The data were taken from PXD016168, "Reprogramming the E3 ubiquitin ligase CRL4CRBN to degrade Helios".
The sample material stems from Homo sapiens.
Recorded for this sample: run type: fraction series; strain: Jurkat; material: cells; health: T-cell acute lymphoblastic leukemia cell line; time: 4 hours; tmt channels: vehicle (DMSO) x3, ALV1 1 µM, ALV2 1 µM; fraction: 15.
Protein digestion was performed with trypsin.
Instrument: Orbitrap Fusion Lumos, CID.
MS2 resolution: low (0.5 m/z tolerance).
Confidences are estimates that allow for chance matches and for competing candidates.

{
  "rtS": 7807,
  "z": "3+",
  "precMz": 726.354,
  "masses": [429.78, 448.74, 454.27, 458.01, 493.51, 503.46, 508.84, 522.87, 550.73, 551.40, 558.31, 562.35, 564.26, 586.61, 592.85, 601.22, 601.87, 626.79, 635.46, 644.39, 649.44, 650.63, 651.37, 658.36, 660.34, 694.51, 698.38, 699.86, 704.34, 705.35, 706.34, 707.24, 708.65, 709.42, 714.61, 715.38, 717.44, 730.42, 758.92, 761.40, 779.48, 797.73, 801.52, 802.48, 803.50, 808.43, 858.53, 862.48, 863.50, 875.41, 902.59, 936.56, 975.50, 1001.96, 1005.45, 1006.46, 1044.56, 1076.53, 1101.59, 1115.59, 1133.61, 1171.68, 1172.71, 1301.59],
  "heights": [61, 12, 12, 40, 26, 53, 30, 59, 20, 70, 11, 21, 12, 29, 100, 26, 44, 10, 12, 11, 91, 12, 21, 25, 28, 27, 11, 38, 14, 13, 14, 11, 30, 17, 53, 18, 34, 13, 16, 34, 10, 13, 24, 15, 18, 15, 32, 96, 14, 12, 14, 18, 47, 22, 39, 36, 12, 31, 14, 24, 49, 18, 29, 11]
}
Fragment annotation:
429.78  b5++
454.27  b2
522.87  b6++
551.40  b7++
592.85  b8-H2O++
601.87  b8++
649.44  b9-H2O++
658.36  b9++
660.34  y11++
699.86  b10++
730.42  b4
779.48  y6
858.53  b5
862.48  y7
863.50  y7 isotope
936.56  b14++
975.50  y8
1001.96  b15++
1044.56  b6
1076.53  y9
1101.59  b7
1115.59  y10-H2O
1133.61  y10
Putative peptide: (tmt)-SHFEQWGTLT(-h2o)DC(cam)VVMR 50%; alternatively (tmt)-SHFEQWGTLTD(-h2o)C(cam)VVMR 35%; alternatively something unlisted 15%
The site of the modification is ambiguous.
Precursor neutral mass: 2176.040 Da